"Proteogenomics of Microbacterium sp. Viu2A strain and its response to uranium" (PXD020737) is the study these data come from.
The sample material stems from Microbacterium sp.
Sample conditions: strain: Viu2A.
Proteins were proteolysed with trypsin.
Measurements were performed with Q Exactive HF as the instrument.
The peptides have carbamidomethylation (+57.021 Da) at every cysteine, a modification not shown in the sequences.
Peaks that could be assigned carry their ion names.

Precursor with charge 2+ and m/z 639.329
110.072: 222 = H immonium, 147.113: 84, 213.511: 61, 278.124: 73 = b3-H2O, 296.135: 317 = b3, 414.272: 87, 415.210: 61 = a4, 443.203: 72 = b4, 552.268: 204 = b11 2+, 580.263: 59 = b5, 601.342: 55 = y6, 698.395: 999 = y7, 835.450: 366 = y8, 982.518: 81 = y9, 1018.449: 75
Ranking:
- GTHFHPGVNVGR 90%
Modifications: none
Monoisotopic mass: 1276.6425 Da
Source protein: 50S ribosomal protein L27 (rpmA, A0ACD4B9R4)
Location: 42-53
Order taken from the database: G1-H3, G7-G11